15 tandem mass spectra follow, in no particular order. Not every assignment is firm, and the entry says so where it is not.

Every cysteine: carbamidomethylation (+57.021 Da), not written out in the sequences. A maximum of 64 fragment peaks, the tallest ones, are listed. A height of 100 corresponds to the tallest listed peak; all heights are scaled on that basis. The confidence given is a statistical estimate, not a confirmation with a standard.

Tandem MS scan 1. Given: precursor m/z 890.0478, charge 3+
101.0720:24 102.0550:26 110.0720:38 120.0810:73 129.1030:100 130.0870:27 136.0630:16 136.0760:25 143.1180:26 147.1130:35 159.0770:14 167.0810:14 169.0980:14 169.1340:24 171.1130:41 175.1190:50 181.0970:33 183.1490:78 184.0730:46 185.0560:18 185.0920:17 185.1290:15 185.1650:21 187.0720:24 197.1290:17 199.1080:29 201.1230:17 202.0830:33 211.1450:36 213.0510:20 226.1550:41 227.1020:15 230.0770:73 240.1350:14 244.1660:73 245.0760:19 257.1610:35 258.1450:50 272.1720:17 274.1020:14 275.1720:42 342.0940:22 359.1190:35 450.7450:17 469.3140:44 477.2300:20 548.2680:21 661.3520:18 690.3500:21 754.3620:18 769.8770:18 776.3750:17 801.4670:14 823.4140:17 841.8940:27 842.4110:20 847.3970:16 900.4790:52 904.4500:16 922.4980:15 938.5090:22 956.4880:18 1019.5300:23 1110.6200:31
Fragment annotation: no ion series assigned
Plausible peptides: unidentified

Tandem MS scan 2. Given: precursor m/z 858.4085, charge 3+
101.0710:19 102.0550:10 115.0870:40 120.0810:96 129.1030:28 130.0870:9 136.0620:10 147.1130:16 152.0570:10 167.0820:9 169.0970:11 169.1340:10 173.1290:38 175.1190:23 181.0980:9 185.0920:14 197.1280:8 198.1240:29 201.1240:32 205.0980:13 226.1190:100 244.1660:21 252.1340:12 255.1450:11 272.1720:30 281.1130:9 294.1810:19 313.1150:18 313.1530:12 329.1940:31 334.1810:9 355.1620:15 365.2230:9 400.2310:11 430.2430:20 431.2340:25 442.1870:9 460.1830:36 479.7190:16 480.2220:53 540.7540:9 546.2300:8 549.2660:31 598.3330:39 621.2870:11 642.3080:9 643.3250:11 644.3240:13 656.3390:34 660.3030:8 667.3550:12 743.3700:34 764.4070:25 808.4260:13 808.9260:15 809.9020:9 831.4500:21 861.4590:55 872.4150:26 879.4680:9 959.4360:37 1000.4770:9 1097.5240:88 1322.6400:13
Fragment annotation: 175.1190 [y1+ +R], 272.1720 [y2+ +P], 430.2430 [y4+ +SA], 656.3390 [y6+ +PE], 743.3700 [y7+ +S], 872.4150 [y8+ +E], 1000.4770 [y9+ +Q], 1097.5240 [y10+ +P], 549.2660 [y10++], 1322.6400 [y12+ +PQ], 169.0970 [b2+ +AP], 255.1450 [y2-NH3+], 540.7540 [y10-NH3++], 252.1340 [b3-H3PO4+], 365.2230 [b4-H3PO4+], 546.2300 [b5-H2O+], 313.1530 [int. SPQ], 355.1620 [int. PQE], 101.0710 [immonium Q], 102.0550 [immonium E]
Plausible peptides:
  APT(+79.97)ITIDTTAVSPQPQESPESAPR: 0.55
  APTITIDTTAVS(+79.97)PQPQESPESAPR: 0.20
  APTIT(+79.97)IDTTAVSPQPQESPESAPR: 0.20
The doubt is over which residue is modified.

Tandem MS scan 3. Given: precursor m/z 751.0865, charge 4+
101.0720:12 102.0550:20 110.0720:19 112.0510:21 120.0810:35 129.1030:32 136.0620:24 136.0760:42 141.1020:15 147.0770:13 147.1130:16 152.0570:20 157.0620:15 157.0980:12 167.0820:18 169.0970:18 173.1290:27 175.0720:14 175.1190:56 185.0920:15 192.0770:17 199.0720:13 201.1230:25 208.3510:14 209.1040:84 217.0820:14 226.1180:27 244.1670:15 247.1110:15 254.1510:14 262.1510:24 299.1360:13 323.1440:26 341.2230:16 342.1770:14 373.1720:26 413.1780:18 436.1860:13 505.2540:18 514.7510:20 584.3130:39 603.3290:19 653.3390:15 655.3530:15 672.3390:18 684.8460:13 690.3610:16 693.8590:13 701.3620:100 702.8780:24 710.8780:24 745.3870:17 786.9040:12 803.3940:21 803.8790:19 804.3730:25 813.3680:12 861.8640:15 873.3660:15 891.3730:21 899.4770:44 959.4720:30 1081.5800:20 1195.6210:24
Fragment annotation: 175.1190 [y1+ +R], 262.1510 [y2+ +S], 959.4720 [y8+], 861.8640 [y15++], 514.7510 [y9-H3PO4++], 653.3390 [b6-H3PO4+], 891.3730 [b8-H2O+], 102.0550 [a1+], 101.0720 [immonium Q], 110.0720 [immonium H], 120.0810 [immonium F]
Plausible peptides:
  ERGNT(+79.97)LASIASVPSNNPSS(+79.97)PTQSHFSR: 0.35
  ERGNTLAS(+79.97)IASVPSNNPSS(+79.97)PTQSHFSR: 0.15
The doubt is over which residue is modified.

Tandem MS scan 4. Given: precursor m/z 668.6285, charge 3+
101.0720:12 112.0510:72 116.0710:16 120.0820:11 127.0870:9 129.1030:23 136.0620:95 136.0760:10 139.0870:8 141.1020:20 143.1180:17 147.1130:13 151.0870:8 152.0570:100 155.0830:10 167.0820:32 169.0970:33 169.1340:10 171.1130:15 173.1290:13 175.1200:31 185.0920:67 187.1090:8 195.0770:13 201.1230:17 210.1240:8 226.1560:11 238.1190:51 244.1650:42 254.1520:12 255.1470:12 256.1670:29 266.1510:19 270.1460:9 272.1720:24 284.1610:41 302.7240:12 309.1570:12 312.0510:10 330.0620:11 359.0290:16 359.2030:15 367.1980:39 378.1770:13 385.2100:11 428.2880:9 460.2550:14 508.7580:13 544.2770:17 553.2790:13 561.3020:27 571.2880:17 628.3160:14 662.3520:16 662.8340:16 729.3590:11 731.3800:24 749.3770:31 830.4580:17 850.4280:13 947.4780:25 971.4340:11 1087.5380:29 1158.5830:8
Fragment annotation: 175.1200 [y1+ +R], 272.1720 [y2+ +P], 359.2030 [y3+ +S], 460.2550 [y4+ +T], 561.3020 [y5+ +T], 662.3520 [y6+ +T], 749.3770 [y7+ +S], 850.4280 [y8+ +T], 947.4780 [y9+ +P], 185.0920 [b2+ +(+42.01)-AA], 284.1610 [b3+ +V], 385.2100 [b4+ +T], 255.1470 [y2-NH3+], 544.2770 [y5-NH3+], 731.3800 [y7-H2O+], 508.7580 [y10-H3PO4++], 1087.5380 [y11-H3PO4+], 1158.5830 [y12-H3PO4+], 628.3160 [y13-H3PO4++], 167.0820 [b2-H2O+], 266.1510 [b3-H2O+], 367.1980 [b4-H2O+], 256.1670 [a3+]
Plausible peptides:
  (+42.01)-AAVTVS(+79.97)PAAS(+79.97)PTSTTTSPR: 0.99

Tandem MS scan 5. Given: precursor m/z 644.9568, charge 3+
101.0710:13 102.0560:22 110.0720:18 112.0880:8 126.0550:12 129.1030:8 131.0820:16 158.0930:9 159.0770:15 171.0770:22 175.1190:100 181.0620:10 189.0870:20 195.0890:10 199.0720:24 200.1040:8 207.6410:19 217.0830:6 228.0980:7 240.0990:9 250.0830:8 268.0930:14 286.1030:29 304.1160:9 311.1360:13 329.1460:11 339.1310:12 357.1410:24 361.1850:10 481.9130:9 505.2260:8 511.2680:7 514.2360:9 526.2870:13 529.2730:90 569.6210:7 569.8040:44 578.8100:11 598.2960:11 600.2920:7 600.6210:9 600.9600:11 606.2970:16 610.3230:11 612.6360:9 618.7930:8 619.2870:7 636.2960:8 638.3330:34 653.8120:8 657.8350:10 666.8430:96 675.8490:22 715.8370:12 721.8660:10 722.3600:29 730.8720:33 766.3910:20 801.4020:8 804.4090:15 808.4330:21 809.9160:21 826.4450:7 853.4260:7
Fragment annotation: 175.1190 [y1+ +R], 361.1850 [y3+ +AD], 529.2730 [y5+ +PA], 618.7930 [y11++], 715.8370 [y13++ +GH], 217.0830 [b2+ +ES], 304.1160 [b3+ +S], 514.2360 [b10++], 158.0930 [y1-NH3+], 511.2680 [y5-H2O+], 598.2960 [y6-H3PO4+], 808.4330 [y8-H3PO4+], 526.2870 [y10-H3PO4++], 569.8040 [y11-H3PO4++], 638.3330 [y12-H3PO4++], 666.8430 [y13-H3PO4++], 730.8720 [y14-H3PO4++], 766.3910 [y15-H3PO4++], 809.9160 [y16-H3PO4++], 853.4260 [y17-H3PO4++], 199.0720 [b2-H2O+], 286.1030 [b3-H2O+], 357.1410 [b4-H2O+], 505.2260 [b10-H2O++], 653.8120 [b13-H3PO4++], 102.0560 [a1+], 189.0870 [a2+], 131.0820 [int. SA-CO], 159.0770 [int. SA], 195.0890 [int. GH], 200.1040 [int. AQ], 101.0710 [immonium Q], 110.0720 [immonium H], 112.0880 [immonium R-NH3]
Plausible peptides:
  ESSAQGHSSRPIS(+79.97)PAADR: 0.90
  ESSAQGHSS(+79.97)RPISPAADR: 0.10
The doubt is over which residue is modified.

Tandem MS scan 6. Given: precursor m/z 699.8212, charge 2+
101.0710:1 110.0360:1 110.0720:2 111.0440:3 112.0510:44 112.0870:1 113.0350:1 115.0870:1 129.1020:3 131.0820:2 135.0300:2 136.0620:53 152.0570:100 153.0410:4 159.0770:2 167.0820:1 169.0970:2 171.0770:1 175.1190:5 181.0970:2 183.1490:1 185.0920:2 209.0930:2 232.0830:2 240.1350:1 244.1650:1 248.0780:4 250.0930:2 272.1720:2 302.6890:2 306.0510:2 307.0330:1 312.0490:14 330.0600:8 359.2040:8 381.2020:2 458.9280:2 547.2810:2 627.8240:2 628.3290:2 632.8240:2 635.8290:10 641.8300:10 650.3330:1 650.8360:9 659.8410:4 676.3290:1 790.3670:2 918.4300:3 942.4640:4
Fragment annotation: 175.1190 [y1+ +R], 359.2040 [y3+ +PS], 159.0770 [b2+ +SA], 942.4640 [b10-H3PO4+], 131.0820 [a2+], 650.8360 [precursor-H3PO4++], 112.0870 [immonium R-NH3]
Plausible peptides:
  SASTTARPST(+79.97)PSR: 0.20
  SAS(+79.97)TTARPSTPSR: 0.20
  SASTT(+79.97)ARPSTPSR: 0.15
  SAST(+79.97)TARPSTPSR: 0.15
The doubt is over which residue is modified.

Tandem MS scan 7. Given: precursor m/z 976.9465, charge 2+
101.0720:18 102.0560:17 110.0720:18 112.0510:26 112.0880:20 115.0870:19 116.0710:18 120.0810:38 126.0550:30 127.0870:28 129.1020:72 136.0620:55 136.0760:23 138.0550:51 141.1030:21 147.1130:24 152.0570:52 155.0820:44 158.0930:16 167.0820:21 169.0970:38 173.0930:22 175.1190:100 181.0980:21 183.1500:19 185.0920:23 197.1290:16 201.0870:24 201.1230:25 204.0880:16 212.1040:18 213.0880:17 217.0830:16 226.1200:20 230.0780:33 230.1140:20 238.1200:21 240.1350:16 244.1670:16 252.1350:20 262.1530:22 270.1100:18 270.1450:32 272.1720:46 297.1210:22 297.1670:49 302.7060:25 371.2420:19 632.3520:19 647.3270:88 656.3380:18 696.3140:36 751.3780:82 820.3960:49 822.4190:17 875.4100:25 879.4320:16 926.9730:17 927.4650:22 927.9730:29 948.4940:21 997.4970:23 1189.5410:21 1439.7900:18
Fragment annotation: 175.1190 [y1+ +R], 262.1530 [y2+ +S], 751.3780 [y7+], 158.0930 [y1-NH3+], 820.3960 [y8-H3PO4+], 948.4940 [y9-H3PO4+], 270.1450 [b3-H2O+], 927.9730 [precursor-H3PO4++], 112.0880 [immonium R-NH3], 120.0810 [immonium F]
Plausible peptides:
  SSLTSGSSSIKS(+79.97)PGFSTSR: 0.90

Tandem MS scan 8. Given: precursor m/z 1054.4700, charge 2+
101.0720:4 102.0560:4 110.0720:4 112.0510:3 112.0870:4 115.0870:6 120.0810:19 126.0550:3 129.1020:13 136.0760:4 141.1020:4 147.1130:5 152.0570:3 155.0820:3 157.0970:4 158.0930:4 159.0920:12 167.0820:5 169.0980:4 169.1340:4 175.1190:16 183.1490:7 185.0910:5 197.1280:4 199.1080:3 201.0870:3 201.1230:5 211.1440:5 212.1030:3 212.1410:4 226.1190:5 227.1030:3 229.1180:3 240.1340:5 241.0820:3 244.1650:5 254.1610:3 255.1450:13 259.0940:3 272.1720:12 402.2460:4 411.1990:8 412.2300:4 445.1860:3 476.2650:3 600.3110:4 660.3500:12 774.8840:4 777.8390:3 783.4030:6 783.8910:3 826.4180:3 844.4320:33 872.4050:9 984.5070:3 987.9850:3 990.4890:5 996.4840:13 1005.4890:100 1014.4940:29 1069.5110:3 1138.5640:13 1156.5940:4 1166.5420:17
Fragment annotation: 175.1190 [y1+ +R], 272.1720 [y2+ +P], 476.2650 [y4+ +GF], 660.3500 [y6+ +PS], 844.4320 [y8+ +PS], 445.1860 [b3+ +(-17.03)-QFW], 872.4050 [b7+], 158.0930 [y1-NH3+], 254.1610 [y2-H2O+], 255.1450 [y2-NH3+], 826.4180 [y8-H2O+], 1138.5640 [y11-H3PO4+], 783.4030 [y15-H3PO4++], 1166.5420 [b10-H3PO4+], 1005.4890 [precursor-H3PO4++], 157.0970 [int. PS-CO], 167.0820 [int. PS-H2O], 185.0910 [int. PS], 226.1190 [int. PQ], 101.0720 [immonium Q], 112.0870 [immonium R-NH3], 120.0810 [immonium F], 159.0920 [immonium W]
Plausible peptides:
  (-17.03)-QFWPSSRPQS(+79.97)PSPSGFPR: 0.90

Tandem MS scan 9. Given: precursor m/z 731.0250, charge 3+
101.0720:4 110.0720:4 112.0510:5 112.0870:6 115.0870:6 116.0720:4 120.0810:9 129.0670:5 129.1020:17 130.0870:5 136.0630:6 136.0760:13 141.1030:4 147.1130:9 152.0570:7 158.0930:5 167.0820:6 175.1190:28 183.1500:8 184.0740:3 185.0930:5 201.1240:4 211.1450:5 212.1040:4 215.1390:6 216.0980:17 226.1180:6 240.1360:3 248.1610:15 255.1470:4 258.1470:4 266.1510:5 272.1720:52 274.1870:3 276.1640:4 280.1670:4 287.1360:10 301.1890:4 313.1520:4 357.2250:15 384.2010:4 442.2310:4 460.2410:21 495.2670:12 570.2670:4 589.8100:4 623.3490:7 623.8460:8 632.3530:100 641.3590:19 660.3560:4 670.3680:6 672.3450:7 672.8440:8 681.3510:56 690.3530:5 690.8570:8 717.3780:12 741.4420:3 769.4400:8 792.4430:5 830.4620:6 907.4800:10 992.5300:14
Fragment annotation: 147.1130 [y1+ +K], 248.1610 [y2+ +T], 460.2410 [y4+ +PD], 660.3560 [y6+ +SL], 717.3780 [y7+ +G], 830.4620 [y8+ +L], 216.0980 [b2+ +TN], 287.1360 [b3+ +A], 129.1020 [y1-H2O+], 130.0870 [y1-NH3+], 116.0720 [y2-NH3++], 442.2310 [y4-H2O+]
Plausible peptides:
  TNAANSPSVAAS(+79.97)PLLGSLPDTK: 0.65
  TNAANS(+79.97)PSVAASPLLGSLPDTK: 0.20
The doubt is over which residue is modified.

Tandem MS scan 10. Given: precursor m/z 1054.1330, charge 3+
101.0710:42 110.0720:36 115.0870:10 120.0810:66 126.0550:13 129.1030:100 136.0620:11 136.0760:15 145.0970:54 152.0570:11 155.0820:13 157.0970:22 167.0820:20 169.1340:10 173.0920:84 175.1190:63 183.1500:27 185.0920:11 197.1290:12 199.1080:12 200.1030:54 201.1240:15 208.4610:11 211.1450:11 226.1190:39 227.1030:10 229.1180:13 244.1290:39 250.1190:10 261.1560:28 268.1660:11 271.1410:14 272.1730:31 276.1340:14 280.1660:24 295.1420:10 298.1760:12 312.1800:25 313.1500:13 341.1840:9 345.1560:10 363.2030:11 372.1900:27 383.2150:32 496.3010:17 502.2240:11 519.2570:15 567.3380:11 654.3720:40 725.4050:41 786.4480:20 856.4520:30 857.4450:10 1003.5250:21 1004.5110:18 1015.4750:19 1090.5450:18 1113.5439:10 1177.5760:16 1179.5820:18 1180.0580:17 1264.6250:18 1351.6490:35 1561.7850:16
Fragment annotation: 175.1190 [y1+ +R], 312.1800 [y2+ +H], 383.2150 [y3+ +A], 496.3010 [y4+ +L], 567.3380 [y5+ +A], 654.3720 [y6+ +S], 725.4050 [y7+ +A], 363.2030 [y7++], 856.4520 [y8+ +M], 1003.5250 [y9+ +F], 1090.5450 [y10+ +S], 1177.5760 [y11+ +S], 1264.6250 [y12+ +S], 1351.6490 [y13+ +S], 1561.7850 [y15+ +PI], 173.0920 [b2+ +TA], 244.1290 [b3+ +A], 372.1900 [b4+ +Q], 519.2570 [b5+ +F], 155.0820 [b2-H2O+], 226.1190 [b3-H2O+], 502.2240 [b5-NH3+], 145.0970 [a2+], 157.0970 [int. PS-CO], 167.0820 [int. PS-H2O], 183.1500 [int. PI-CO], 185.0920 [int. PS], 200.1030 [int. AQ], 201.1240 [int. IS], 211.1450 [int. PI], 271.1410 [int. AAQ], 276.1340 [int. QF], 280.1660 [int. PIS-H2O], 298.1760 [int. PIS], 101.0710 [immonium Q], 110.0720 [immonium H], 120.0810 [immonium F]
Plausible peptides:
  TAAQFSVS(+79.97)PSTFQS(+79.97)PISSSSFMASALAHR: 0.60
  TAAQFS(+79.97)VSPSTFQS(+79.97)PISSSSFMASALAHR: 0.10
  TAAQFSVSPS(+79.97)TFQS(+79.97)PISSSSFMASALAHR: 0.10
  TAAQFSVS(+79.97)PS(+79.97)TFQSPISSSSFMASALAHR: 0.05
The doubt is over which residue is modified.

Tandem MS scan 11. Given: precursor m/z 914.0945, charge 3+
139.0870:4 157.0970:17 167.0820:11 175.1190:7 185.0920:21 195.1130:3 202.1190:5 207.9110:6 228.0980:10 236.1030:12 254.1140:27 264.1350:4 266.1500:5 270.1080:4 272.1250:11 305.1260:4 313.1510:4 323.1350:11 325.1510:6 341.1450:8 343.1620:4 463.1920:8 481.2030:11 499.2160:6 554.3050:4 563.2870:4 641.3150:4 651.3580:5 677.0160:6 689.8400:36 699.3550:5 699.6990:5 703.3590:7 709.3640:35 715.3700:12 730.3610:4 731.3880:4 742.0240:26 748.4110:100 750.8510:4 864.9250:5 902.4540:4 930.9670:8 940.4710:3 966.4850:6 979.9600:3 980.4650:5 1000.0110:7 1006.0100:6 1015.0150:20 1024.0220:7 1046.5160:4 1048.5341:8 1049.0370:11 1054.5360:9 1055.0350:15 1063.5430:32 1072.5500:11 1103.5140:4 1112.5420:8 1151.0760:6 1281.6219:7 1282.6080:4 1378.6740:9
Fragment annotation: 175.1190 [y1+ +R], 554.3050 [y6+], 651.3580 [y7+ +P], 748.4110 [y8+ +P], 750.8510 [y15++], 979.9600 [y21++], 343.1620 [b4+], 731.3880 [y8-NH3+], 902.4540 [y20-H3PO4++], 930.9670 [y21-H3PO4++], 966.4850 [y22-H3PO4++], 1015.0150 [y23-H3PO4++], 1063.5430 [y24-H3PO4++], 1282.6080 [y28-H2O++], 228.0980 [b3-H2O+], 325.1510 [b4-H2O+], 499.2160 [b6-H2O+], 254.1140 [int. SSP-H2O], 266.1500 [int. PPA], 272.1250 [int. SSP], 980.4650 [y21++ M+1]
Plausible peptides:
  ASSPSSPPAGGSTGVSSARPSS(+79.97)PPPPGGAR: 0.55
  ASSPSSPPAGGSTGVSSARPS(+79.97)SPPPPGGAR: 0.15
  ASSPSSPPAGGSTGVS(+79.97)SARPSSPPPPGGAR: 0.10
  ASSPSSPPAGGSTGVSS(+79.97)ARPSSPPPPGGAR: 0.10
The doubt is over which residue is modified.

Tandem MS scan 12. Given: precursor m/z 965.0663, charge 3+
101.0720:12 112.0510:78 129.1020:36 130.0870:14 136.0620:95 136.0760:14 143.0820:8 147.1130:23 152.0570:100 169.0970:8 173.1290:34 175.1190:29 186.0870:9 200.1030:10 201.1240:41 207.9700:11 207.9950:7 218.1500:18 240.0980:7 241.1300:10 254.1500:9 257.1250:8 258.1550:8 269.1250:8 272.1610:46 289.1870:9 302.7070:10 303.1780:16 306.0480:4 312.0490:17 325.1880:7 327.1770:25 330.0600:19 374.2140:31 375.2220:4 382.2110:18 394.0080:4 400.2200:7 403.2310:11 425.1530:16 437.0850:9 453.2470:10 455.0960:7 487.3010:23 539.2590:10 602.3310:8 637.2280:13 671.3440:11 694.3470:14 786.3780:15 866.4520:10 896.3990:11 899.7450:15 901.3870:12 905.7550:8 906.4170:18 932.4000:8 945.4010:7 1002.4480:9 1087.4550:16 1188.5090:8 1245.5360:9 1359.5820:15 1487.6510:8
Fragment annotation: 147.1130 [y1+ +K], 218.1500 [y2+ +A], 289.1870 [y3+ +A], 403.2310 [y4+ +N], 694.3470 [y6+ +YQ], 906.4170 [y8+ +PD], 258.1550 [b2+ +TR], 425.1530 [b3+ +S(+79.97)], 637.2280 [b5+ +PD], 129.1020 [y1-H2O+], 130.0870 [y1-NH3+], 201.1240 [y2-NH3+], 272.1610 [y3-NH3+], 241.1300 [b2-NH3+], 327.1770 [b3-H3PO4+], 539.2590 [b5-H3PO4+], 945.4010 [b15-H3PO4++], 932.4000 [precursor-H3PO4+++], 257.1250 [int. NAA], 101.0720 [immonium Q], 136.0760 [immonium Y]
Plausible peptides:
  TRS(+79.97)PDYQQQYESTRS(+79.97)PDYQNAAK: 0.40
  TRS(+79.97)PDYQQQY(+79.97)ESTRSPDYQNAAK: 0.25
  TRS(+79.97)PDYQQQYES(+79.97)TRSPDYQNAAK: 0.15
  TRS(+79.97)PDY(+79.97)QQQYESTRSPDYQNAAK: 0.05
The doubt is over which residue is modified.

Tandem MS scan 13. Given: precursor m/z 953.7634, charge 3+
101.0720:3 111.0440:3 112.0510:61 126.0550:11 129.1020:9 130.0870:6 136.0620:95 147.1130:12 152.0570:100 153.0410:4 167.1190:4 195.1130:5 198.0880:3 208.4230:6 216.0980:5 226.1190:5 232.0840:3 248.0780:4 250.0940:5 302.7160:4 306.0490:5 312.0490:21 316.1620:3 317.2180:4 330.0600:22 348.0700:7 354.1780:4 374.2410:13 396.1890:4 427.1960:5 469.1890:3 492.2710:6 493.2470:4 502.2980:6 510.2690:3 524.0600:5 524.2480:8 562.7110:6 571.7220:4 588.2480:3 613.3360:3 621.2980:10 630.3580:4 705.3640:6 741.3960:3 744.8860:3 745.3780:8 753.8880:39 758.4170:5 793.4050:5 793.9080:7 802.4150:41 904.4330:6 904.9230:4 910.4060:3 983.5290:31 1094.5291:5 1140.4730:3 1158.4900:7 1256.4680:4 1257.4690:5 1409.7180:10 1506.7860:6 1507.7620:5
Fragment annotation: 147.1130 [y1+ +K], 317.2180 [y3+ +GI], 374.2410 [y4+ +G], 502.2980 [y5+ +Q], 630.3580 [y6+ +Q], 758.4170 [y7+ +Q], 983.5290 [y9+ +PQ], 492.2710 [y9++], 1409.7180 [y13+], 705.3640 [y13++], 1506.7860 [y14+ +P], 753.8880 [y14++], 802.4150 [y15++ +P], 588.2480 [b5+], 571.7220 [b10++], 1256.4680 [b11+ +N], 129.1020 [y1-H2O+], 130.0870 [y1-NH3+], 613.3360 [y6-NH3+], 741.3960 [y7-NH3+], 744.8860 [y14-H2O++], 745.3780 [y14-NH3++], 793.4050 [y15-H2O++], 793.9080 [y15-NH3++], 469.1890 [b4-H2O+], 524.2480 [b5-CH4SO+], 562.7110 [b10-H2O++], 1158.4900 [b11-H3PO4+], 354.1780 [int. QPQ], 396.1890 [int. PPSN], 427.1960 [int. NTNP], 621.2980 [int. PPPSNQ], 101.0720 [immonium Q], 1257.4690 [b11+ M+1]
Plausible peptides:
  TM(+15.99)THTAT(+79.97)SNTNPPPSNQPQQQQGGIK: 0.30
  TM(+15.99)THTATS(+79.97)NTNPPPSNQPQQQQGGIK: 0.30
  TM(+15.99)THTATSNT(+79.97)NPPPSNQPQQQQGGIK: 0.15
  T(+79.97)M(+15.99)THTATSNTNPPPSNQPQQQQGGIK: 0.10
The doubt is over which residue is modified.

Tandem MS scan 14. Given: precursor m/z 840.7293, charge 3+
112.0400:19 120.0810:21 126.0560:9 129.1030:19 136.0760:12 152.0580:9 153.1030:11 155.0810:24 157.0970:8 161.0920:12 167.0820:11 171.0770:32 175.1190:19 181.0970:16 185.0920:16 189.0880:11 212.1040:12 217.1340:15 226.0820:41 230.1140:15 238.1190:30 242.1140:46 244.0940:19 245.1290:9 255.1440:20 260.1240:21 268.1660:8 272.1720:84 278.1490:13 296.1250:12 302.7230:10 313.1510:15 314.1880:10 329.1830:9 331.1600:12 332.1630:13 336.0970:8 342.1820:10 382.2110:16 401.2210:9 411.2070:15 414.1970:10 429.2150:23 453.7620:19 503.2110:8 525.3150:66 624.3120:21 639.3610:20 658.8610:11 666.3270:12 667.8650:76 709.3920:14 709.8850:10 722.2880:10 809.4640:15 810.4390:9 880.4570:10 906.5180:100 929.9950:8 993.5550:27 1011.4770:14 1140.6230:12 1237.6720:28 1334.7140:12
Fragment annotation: 175.1190 [y1+ +R], 272.1720 [y2+ +P], 525.3150 [y5+ +PGV], 639.3610 [y6+ +N], 809.4640 [y8+ +GL], 906.5180 [y9+ +P], 453.7620 [y9++], 993.5550 [y10+ +S], 1140.6230 [y11+ +F], 1237.6720 [y12+ +P], 1334.7140 [y13+ +P], 667.8650 [y13++], 189.0880 [b2+ +TS], 260.1240 [b3+ +A], 331.1600 [b4+ +A], 255.1440 [y2-NH3+], 658.8610 [y13-H2O++], 171.0770 [b2-H2O+], 242.1140 [b3-H2O+], 313.1510 [b4-H2O+], 414.1970 [b5-H2O+], 161.0920 [a2+], 129.1030 [int. GV-CO], 155.0810 [int. PG], 157.0970 [int. GV], 167.0820 [int. SP-H2O], 185.0920 [int. SP], 212.1040 [int. NP], 217.1340 [int. PF-CO], 230.1140 [int. SAA], 245.1290 [int. PF], 268.1660 [int. PGL], 332.1630 [int. PFS], 336.0970 [int. PGT(+79.97)], 342.1820 [int. PPF], 382.2110 [int. PGLN], 429.2150 [int. PPFS], 120.0810 [immonium F]
Plausible peptides:
  TSAATMSSNPGT(+79.97)PPFSPGLNPGVPR: 0.40
  TSAATMSS(+79.97)NPGTPPFSPGLNPGVPR: 0.25
  TSAATMS(+79.97)SNPGTPPFSPGLNPGVPR: 0.20
  TSAAT(+79.97)MSSNPGTPPFSPGLNPGVPR: 0.05
The doubt is over which residue is modified.

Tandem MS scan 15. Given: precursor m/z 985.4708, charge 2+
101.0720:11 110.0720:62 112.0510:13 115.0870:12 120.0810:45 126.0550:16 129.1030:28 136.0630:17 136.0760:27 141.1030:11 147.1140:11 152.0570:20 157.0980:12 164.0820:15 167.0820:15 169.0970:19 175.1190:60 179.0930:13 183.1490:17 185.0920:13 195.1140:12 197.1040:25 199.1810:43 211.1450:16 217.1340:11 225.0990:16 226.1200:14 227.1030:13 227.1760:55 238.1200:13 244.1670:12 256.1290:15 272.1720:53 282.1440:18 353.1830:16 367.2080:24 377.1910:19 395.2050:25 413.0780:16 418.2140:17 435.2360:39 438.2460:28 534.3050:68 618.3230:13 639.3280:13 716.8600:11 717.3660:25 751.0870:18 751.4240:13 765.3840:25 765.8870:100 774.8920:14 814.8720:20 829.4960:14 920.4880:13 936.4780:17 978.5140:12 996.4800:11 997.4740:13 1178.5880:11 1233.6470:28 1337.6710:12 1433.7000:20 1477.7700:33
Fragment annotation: 175.1190 [y1+ +R], 272.1720 [y2+ +P], 395.2050 [b4+], 639.3280 [b6+ +PF], 618.3230 [b12++], 438.2460 [y4-H3PO4+], 978.5140 [y9-H3PO4+], 1233.6470 [y12-H3PO4+], 1477.7700 [y14-H3PO4+], 377.1910 [b4-H2O+], 367.2080 [a4+], 936.4780 [precursor-H3PO4++], 238.1200 [int. PAS-H2O], 256.1290 [int. PAS], 353.1830 [int. PASP], 101.0720 [immonium Q], 110.0720 [immonium H], 120.0810 [immonium F]
Plausible peptides:
  AVSHPFPASPMIAQPS(+79.97)PR: 0.85

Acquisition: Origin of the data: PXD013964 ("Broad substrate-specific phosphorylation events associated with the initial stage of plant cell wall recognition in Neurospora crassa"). Material from Neurospora crassa was analysed. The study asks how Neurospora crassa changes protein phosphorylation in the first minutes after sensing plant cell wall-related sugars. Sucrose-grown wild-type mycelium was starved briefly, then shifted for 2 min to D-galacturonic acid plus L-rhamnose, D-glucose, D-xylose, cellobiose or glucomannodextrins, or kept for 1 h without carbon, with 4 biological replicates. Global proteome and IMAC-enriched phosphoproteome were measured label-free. The protease here was trypsin. The measurements were made on Q Exactive.